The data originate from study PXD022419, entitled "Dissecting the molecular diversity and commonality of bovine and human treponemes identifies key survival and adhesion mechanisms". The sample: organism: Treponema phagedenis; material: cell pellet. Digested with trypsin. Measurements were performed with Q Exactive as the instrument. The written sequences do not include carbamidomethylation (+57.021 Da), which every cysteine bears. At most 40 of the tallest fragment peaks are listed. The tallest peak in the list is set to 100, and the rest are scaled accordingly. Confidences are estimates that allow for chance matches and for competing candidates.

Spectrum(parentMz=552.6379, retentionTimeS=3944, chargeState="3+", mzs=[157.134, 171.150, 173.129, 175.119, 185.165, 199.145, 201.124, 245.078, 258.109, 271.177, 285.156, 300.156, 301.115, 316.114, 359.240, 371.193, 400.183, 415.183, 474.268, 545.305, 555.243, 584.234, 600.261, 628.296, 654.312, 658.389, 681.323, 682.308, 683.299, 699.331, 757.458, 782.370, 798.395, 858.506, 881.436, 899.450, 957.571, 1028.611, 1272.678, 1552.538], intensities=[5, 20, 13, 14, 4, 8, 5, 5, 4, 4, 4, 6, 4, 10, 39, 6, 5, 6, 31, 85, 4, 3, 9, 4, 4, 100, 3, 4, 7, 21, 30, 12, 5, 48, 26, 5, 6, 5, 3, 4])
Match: VVGQDEAVTVIADAIR (confidence 0.99)
PTMs: none; Elemental formula: C71H122N20O25; Calculated monoisotopic mass: 1654.8890 Da; Mass error: +1.7 ppm; Matched intensity: 91%; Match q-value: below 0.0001; Protein match: Chaperone protein ClpB (clpB, A0AAE6ITN5)
Assigned peaks: a2 = 171.150 | internal VT-CO = 173.129 | y1 = 175.119 | b2 = 199.145 | internal VT = 201.124 | internal DE = 245.078 | internal ADA = 258.109 | y2-NH3 = 271.177 | internal VGQ = 285.156 | internal EAV = 300.156 | internal GQD = 301.115 | internal DEA = 316.114 | y3 = 359.240 | internal IADA = 371.193 | internal VGQD = 400.183 | internal DEAV = 415.183 | y4 = 474.268 | y5 = 545.305 | b6 = 628.296 | y6 = 658.389 | b7-H2O = 681.323 | b7-NH3 = 682.308 | b7 = 699.331 | y7 = 757.458 | b8 = 798.395 | y8 = 858.506 | b9-H2O = 881.436 | b9 = 899.450 | y9 = 957.571 | y10 = 1028.611 | y12 = 1272.678